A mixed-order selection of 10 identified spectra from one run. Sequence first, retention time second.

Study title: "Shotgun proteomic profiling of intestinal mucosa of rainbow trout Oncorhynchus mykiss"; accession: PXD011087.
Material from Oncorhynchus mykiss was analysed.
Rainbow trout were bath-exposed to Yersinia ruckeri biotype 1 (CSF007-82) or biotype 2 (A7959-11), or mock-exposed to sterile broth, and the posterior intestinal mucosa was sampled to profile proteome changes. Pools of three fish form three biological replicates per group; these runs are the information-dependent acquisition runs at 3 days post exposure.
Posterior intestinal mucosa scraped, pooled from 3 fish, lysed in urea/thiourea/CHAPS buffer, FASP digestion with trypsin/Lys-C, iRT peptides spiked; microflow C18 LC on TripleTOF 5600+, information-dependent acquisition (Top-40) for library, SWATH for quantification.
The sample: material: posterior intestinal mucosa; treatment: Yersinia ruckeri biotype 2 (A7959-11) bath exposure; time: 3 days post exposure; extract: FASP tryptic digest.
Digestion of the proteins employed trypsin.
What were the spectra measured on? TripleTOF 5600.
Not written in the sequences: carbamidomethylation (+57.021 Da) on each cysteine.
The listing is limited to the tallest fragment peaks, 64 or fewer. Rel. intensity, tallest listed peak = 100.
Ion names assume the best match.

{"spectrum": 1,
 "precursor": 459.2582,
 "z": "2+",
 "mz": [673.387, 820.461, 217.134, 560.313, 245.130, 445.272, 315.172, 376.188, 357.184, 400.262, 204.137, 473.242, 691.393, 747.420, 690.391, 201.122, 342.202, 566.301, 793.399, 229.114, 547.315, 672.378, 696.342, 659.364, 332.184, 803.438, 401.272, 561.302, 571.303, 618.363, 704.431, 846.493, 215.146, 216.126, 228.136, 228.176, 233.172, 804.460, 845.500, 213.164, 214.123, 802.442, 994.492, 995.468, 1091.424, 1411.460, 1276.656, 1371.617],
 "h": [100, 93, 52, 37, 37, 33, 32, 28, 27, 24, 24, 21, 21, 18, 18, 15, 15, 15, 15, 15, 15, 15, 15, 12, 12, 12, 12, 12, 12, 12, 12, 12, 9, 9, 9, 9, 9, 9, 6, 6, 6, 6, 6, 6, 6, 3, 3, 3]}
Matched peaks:
| m/z | ion |
|---|---|
| 204.137 | y2 |
| 217.134 | a2 |
| 245.130 | b2 |
| 315.172 | y3-NH3 |
| 342.202 | int(IDL) |
| 376.188 | int(FID) |
| 445.272 | y4 |
| 473.242 | b4 |
| 560.313 | y5 |
| 673.387 | y6 |
| 802.442 | y7-H2O |
| 803.438 | y7-NH3 |
| 820.461 | y7 |
Proposed peptide: PFIDLQGK
Conf.: almost certain
Next best: none close
Recorded at 47.8 min

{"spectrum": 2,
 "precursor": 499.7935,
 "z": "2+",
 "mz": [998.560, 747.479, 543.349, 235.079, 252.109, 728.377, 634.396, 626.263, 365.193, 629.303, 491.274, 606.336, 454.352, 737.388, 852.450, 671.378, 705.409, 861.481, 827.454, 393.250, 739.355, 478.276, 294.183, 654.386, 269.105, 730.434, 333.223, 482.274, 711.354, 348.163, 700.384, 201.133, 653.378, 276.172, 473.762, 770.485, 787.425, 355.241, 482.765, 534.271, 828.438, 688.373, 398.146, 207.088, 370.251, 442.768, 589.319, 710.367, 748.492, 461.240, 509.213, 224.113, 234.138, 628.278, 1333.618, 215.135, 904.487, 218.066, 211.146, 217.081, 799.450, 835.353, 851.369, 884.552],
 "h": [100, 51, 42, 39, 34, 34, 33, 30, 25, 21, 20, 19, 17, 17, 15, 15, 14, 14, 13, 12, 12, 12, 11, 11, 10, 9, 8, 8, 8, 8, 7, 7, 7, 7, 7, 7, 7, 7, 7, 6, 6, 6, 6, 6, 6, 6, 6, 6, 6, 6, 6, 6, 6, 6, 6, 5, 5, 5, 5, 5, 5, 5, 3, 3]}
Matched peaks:
| m/z | ion |
|---|---|
| 224.113 | a2 |
| 235.079 | b2-NH3 |
| 252.109 | b2 |
| 276.172 | y2-H2O |
| 294.183 | y2 |
| 348.163 | b3-NH3 |
| 365.193 | b3 |
| 393.250 | y3 |
| 442.768 | y7^2 |
| 478.276 | b4 |
| 491.274 | p-NH3^2 |
| 589.319 | b5-NH3 |
| 606.336 | b5 |
| 634.396 | y5 |
| 688.373 | b6-NH3 |
| 705.409 | b6 |
| 747.479 | y6 |
| 884.552 | y7 |
Proposed peptide: NHLLQVFK
Conf.: almost certain
Next best: none close
Recorded at 44.6 min

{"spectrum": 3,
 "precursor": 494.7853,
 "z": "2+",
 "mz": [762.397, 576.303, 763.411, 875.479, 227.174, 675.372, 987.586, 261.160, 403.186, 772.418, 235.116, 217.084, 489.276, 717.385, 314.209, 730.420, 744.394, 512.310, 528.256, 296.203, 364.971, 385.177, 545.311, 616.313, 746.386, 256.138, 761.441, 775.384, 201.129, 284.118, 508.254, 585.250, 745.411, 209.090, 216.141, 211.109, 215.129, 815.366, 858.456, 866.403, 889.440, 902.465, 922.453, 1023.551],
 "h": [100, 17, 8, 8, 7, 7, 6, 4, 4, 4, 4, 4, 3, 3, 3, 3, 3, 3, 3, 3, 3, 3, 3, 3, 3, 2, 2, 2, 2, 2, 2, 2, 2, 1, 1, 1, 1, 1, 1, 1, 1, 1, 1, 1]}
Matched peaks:
| m/z | ion |
|---|---|
| 217.084 | int(SE) |
| 227.174 | b2 |
| 261.160 | y2 |
| 296.203 | b3-H2O |
| 314.209 | b3 |
| 403.186 | int(SVSE) |
| 489.276 | y4 |
| 576.303 | y5 |
| 675.372 | y6 |
| 744.394 | y7-H2O |
| 762.397 | y7 |
| 858.456 | y8-NH3 |
| 875.479 | y8 |
Proposed peptide: LISVSEVNK
Conf.: almost certain
Next best: none close
Recorded at 35.7 min

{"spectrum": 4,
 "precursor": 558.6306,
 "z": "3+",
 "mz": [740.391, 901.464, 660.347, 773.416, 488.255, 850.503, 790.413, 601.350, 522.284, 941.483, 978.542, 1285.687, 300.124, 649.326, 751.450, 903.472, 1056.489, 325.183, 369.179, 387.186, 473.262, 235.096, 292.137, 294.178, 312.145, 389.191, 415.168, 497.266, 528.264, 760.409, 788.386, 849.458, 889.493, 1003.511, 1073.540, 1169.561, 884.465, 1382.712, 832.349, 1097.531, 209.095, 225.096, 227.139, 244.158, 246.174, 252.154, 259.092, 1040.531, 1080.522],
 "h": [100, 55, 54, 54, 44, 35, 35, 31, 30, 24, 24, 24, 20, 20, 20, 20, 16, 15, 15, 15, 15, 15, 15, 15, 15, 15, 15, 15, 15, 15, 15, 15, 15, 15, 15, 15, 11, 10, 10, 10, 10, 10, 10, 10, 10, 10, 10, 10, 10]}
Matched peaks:
| m/z | ion |
|---|---|
| 292.137 | b3 |
| 294.178 | int(PPV) |
| 389.191 | b4 |
| 415.168 | int(YNH) |
| 488.255 | b5 |
| 528.264 | y9-H2O^2 |
| 601.350 | b6 |
| 660.347 | y5 |
| 740.391 | y13^2 |
| 773.416 | y6 |
| 884.465 | y7-NH3 |
| 901.464 | b9 |
| 941.483 | y8-NH3 |
| 1073.540 | y9 |
| 1285.687 | y11 |
Proposed peptide: GHPPVIDGQLYNHVK
Conf.: almost certain
Next best: none close
Recorded at 39.3 min

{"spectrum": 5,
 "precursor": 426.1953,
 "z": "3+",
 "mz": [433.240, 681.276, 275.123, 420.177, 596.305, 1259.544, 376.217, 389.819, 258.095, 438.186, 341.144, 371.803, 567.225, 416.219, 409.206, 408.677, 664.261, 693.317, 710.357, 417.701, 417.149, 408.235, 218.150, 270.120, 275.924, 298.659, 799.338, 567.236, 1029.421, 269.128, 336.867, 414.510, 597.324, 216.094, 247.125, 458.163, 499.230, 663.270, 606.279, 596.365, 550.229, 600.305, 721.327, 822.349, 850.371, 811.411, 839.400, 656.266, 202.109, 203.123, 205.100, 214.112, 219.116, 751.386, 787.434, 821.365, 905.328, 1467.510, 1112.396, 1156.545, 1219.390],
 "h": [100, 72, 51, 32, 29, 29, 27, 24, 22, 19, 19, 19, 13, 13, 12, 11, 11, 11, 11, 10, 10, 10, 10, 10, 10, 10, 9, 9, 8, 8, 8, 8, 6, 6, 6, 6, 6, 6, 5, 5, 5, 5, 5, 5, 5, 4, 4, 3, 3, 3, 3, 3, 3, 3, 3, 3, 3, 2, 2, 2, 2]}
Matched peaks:
| m/z | ion |
|---|---|
| 218.150 | y2 |
| 247.125 | a2 |
| 275.123 | b2 |
| 298.659 | y6^2 |
| 341.144 | b5^2 |
| 376.217 | y4 |
| 416.219 | y5-NH3 |
| 420.177 | b3-H2O |
| 433.240 | y5 |
| 438.186 | b3 |
| 567.236 | b4 |
| 596.305 | y6 |
| 663.270 | b5-H2O |
| 681.276 | b5 |
| 693.317 | y7-NH3 |
| 710.357 | y7 |
| 821.365 | y8-H2O |
| 822.349 | y8-NH3 |
| 839.400 | y8 |
Proposed peptide: HHYENYGGTAK
Conf.: almost certain
Next best: none close
Recorded at 12.7 min

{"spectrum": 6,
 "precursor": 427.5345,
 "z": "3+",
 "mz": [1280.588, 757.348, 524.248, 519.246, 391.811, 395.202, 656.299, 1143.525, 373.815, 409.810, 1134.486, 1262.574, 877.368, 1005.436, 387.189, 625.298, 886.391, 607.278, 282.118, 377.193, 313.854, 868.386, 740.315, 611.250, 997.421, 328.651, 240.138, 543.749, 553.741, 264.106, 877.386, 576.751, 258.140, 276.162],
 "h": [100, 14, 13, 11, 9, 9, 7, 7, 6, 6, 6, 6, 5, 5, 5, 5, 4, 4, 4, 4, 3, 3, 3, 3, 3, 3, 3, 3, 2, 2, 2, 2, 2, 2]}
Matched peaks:
| m/z | ion |
|---|---|
| 258.140 | y2-H2O |
| 264.106 | b3-H2O |
| 282.118 | b3 |
| 328.651 | y5^2 |
| 377.193 | b4-H2O |
| 387.189 | y3-NH3 |
| 395.202 | b4 |
| 519.246 | y4 |
| 524.248 | b5 |
| 543.749 | y9^2 |
| 607.278 | b6-H2O |
| 625.298 | b6 |
| 656.299 | y5 |
| 740.315 | y6-NH3 |
| 757.348 | y6 |
| 868.386 | y7-H2O |
| 877.386 | b8 |
| 886.391 | y7 |
| 1005.436 | b9 |
| 1134.486 | b10 |
| 1143.525 | y10 |
| 1280.588 | p |
Proposed peptide: HGSIETHDQEK
Conf.: almost certain
Next best: none close
Recorded at 7.6 min

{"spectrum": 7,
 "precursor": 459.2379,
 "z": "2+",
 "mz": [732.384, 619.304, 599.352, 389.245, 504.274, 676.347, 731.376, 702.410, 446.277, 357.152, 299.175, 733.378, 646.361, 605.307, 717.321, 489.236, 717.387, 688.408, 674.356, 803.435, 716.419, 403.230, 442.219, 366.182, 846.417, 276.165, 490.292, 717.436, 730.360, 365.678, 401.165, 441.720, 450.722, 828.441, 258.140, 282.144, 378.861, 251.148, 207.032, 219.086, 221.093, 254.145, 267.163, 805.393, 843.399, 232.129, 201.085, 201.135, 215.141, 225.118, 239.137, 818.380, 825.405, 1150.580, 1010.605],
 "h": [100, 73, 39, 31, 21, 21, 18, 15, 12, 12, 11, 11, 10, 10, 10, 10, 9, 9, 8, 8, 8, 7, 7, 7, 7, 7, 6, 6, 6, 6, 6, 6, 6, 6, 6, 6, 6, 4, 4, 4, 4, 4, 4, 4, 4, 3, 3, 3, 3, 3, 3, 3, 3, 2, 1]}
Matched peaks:
| m/z | ion |
|---|---|
| 276.165 | y2 |
| 282.144 | b3-NH3 |
| 299.175 | b3 |
| 389.245 | y3 |
| 450.722 | p-NH3^2 |
| 504.274 | y4 |
| 619.304 | y5 |
| 732.384 | y6 |
Proposed peptide: GQLDDITR
Conf.: almost certain
Next best: none close
Recorded at 31.1 min

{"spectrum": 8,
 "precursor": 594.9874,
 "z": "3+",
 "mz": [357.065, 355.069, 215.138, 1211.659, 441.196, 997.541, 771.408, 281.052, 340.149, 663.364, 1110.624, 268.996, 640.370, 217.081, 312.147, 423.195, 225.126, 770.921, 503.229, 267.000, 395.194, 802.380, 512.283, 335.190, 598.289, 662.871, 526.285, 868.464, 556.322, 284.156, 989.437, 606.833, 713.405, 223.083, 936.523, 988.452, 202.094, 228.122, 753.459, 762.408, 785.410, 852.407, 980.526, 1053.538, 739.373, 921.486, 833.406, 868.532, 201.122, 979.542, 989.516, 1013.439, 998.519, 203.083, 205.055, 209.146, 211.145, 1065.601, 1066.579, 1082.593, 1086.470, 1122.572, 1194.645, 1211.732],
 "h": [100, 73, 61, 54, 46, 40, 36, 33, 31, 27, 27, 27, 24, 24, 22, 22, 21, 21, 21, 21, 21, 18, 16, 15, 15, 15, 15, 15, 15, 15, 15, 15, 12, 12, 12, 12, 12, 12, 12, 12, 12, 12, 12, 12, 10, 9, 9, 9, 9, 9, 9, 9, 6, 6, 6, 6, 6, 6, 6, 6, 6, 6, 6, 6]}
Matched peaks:
| m/z | ion |
|---|---|
| 215.138 | a2 |
| 225.126 | b2-H2O |
| 340.149 | b3-H2O |
| 441.196 | b4-H2O |
| 512.283 | y4 |
| 640.370 | y5 |
| 662.871 | y11^2 |
| 713.405 | y12^2 |
| 753.459 | y6 |
| 762.408 | y13-NH3^2 |
| 770.921 | y13^2 |
| 997.541 | y8 |
| 1110.624 | y9 |
| 1194.645 | y10-NH3 |
| 1211.659 | y10 |
Proposed peptide: ELDTLTLEDIKEHVK
Conf.: almost certain
Next best: none close
Recorded at 57.6 min

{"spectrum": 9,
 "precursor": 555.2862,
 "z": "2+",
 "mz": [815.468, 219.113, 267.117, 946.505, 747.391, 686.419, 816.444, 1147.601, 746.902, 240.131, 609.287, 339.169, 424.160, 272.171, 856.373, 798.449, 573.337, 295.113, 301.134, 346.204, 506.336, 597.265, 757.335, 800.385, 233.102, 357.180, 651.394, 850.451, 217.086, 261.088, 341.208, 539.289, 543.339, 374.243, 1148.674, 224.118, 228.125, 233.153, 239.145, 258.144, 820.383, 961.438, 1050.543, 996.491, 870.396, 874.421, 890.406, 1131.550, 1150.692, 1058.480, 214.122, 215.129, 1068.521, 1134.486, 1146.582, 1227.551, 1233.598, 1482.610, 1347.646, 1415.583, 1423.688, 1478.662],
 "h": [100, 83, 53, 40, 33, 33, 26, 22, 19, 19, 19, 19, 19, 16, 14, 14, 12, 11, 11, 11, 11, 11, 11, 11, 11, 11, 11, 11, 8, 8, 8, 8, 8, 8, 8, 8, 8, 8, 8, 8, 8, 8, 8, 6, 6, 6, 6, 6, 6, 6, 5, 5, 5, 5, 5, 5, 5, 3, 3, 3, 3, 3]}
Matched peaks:
| m/z | ion |
|---|---|
| 258.144 | y2-NH3 |
| 267.117 | a2 |
| 295.113 | b2 |
| 339.169 | int(ELN-H2O) |
| 346.204 | y3 |
| 357.180 | int(ELN) |
| 424.160 | b3 |
| 573.337 | y5 |
| 686.419 | y6 |
| 798.449 | y7-NH3 |
| 815.468 | y7 |
| 946.505 | y8 |
Proposed peptide: YMELNLAQK
Conf.: almost certain
Next best: none close
Recorded at 47.3 min

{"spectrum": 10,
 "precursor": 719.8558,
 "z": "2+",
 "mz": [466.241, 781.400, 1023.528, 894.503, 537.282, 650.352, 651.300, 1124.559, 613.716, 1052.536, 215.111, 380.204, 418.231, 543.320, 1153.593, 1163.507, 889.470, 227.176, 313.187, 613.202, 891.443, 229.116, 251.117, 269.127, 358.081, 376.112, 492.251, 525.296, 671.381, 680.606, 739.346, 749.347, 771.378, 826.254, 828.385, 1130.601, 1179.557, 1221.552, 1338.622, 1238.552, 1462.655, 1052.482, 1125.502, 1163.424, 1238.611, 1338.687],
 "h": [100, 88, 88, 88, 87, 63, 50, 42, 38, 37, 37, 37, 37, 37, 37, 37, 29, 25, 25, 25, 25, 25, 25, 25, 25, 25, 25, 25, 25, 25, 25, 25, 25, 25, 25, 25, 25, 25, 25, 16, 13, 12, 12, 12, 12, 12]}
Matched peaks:
| m/z | ion |
|---|---|
| 466.241 | y3 |
| 537.282 | y4 |
| 650.352 | y5 |
| 781.400 | y6 |
| 894.503 | y7 |
| 1023.528 | y8 |
| 1124.559 | y9 |
| 1238.611 | y10 |
Proposed peptide: AENTELMLAYQR
Conf.: almost certain
Next best: none close
Recorded at 50.9 min